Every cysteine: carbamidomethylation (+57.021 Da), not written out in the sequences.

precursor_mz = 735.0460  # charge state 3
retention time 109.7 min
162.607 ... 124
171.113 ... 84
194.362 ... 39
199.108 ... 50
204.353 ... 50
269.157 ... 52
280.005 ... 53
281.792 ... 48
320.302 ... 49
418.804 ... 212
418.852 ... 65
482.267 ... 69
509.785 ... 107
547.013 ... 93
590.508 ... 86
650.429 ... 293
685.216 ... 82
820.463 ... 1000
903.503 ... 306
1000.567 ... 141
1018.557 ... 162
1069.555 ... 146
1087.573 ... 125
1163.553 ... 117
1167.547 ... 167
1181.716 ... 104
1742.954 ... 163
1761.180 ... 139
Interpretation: GIEPRPALS(ph)PSPTPQINVHL - good
Modifications: phosphorylation on S9
Molecular formula: C95H156N27O31P
Bonds covered: 5 of 19
Precursor neutral mass: 2202.116 Da
Interpreted peaks:
171.113 b(2)
199.108 internal PT
269.157 y(2)
482.267 y(4)
509.785 y(9)^2+
820.463 y(7)
903.503 b(9)-H3PO4
1000.567 b(10)-H3PO4
1018.557 y(9)
1087.573 b(11)-H3PO4
1167.547 b(11)-H2O

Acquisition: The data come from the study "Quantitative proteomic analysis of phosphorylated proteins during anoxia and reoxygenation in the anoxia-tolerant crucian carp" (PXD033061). Sample species: Carassius carassius. Digest: trypsin. Spectrometer: Q Exactive.